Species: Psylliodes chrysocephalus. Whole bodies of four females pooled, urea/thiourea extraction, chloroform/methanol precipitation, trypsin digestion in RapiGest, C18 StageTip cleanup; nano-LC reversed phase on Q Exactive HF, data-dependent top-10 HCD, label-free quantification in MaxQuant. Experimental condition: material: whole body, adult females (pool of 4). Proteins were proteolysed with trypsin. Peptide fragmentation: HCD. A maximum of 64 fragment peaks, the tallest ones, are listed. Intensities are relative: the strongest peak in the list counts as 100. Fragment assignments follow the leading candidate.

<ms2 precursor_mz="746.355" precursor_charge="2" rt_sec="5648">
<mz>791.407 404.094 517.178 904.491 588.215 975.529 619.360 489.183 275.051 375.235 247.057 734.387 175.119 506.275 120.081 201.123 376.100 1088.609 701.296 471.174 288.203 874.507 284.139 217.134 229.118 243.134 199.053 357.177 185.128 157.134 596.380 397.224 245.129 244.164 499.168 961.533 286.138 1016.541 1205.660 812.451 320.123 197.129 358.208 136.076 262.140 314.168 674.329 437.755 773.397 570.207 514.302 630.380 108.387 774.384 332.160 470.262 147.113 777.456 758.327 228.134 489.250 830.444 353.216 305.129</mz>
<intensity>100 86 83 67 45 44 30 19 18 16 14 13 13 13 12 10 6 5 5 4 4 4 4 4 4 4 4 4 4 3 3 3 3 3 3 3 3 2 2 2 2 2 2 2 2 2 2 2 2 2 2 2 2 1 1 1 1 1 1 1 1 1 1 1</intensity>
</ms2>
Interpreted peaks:
ion	m/z
y1 +R	175.12
y2 +I	288.20
y3 +S	375.24
y4 +M	506.28
y5 +I	619.36
y6 +D	734.39
y7 +G	791.41
y8 +L	904.49
y9 +A	975.53
y10 +L	1088.61
b2 +C[Pyro-carbamidomethyl]M	275.05
b3 +E	404.09
b4 +L	517.18
b5 +A	588.22
b6 +L	701.30
b7 +G	758.33
y3-NH3	358.21
y4-NH3	489.25
y7-H2O	773.40
y7-NH3	774.38
b4-H2O	499.17
b5-H2O	570.21
a2	247.06
a3	376.10
a4	489.18
internal LA-CO	157.13
internal LA	185.13
internal SI	201.12
internal DI	229.12
internal EL	243.13
internal LGD	286.14
internal ELA	314.17
internal ALGD	357.18
Plausible peptides:
1) C[Pyro-carbamidomethyl]MELALGDIMSIR (prob. 75%)
Measured neutral mass: 1490.695 Da